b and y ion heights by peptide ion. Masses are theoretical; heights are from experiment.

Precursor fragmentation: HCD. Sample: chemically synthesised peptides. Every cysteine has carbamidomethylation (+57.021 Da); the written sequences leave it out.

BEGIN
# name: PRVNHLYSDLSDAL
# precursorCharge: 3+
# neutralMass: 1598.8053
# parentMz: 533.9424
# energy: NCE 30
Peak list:
* [132.102, 599] = y_1+
* [203.139, 140] = y_2+
* [302.669, 40] = b_5++
* [318.166, 10] = y_3+
* [359.211, 90] = b_6++
* [440.743, 110] = b_7++
* [467.272, 30] = b_4+
* [484.259, 70] = b_8++
* [541.773, 999] = b_9++
* [598.315, 200] = b_10++
* [604.331, 100] = b_5+
* [641.831, 130] = b_11++
* [699.344, 979] = b_12++
* [717.415, 120] = b_6+
* [734.863, 140] = b_13++
* [880.479, 120] = b_7+
* [1082.538, 30] = b_9+
END

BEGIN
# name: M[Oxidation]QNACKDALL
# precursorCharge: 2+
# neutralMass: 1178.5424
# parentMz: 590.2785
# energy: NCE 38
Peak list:
* [132.102, 779] = y_1+
* [245.186, 619] = y_2+
* [276.101, 999] = b_2+
* [390.144, 639] = b_3+
* [432.671, 589] = b_7++
* [461.181, 729] = b_4+
* [468.189, 140] = b_8++
* [559.345, 300] = y_5+
* [621.212, 290] = b_5+
* [719.376, 170] = y_6+
* [864.334, 509] = b_7+
* [904.456, 100] = y_8+
* [935.371, 619] = b_8+
END

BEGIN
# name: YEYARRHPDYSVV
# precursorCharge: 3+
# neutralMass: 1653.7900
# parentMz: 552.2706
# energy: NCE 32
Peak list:
* [118.086, 377] = y_1+
* [217.155, 44] = y_2+
* [293.113, 22] = b_2+
* [488.741, 44] = b_7++
* [594.781, 544] = b_9++
* [676.313, 166] = b_10++
* [681.849, 44] = y_11++
* [719.829, 999] = b_11++
* [746.371, 78] = y_12++
* [769.363, 422] = b_12++
* [839.416, 11] = b_6+
END

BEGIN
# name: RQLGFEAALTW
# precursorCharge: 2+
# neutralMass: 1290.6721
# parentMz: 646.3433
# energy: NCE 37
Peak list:
* [205.097, 699] = y_1+
* [285.167, 30] = b_2+
* [306.145, 599] = y_2+
* [366.195, 70] = b_6++
* [398.251, 30] = b_3+
* [401.714, 80] = b_7++
* [437.233, 30] = b_8++
* [455.272, 60] = b_4+
* [544.298, 30] = b_10++
* [602.341, 110] = b_5+
* [731.383, 480] = b_6+
* [802.421, 529] = b_7+
* [873.458, 999] = b_8+
* [986.542, 360] = b_9+
* [1087.589, 120] = b_10+
END

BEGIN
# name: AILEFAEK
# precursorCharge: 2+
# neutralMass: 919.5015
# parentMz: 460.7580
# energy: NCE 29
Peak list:
* [147.113, 30] = y_1+
* [185.128, 260] = b_2+
* [276.155, 60] = y_2+
* [298.213, 20] = b_3+
* [347.193, 70] = y_3+
* [368.697, 40] = y_6++
* [425.239, 10] = y_7++
* [494.261, 220] = y_4+
* [623.304, 230] = y_5+
* [736.388, 999] = y_6+
* [849.472, 30] = y_7+
END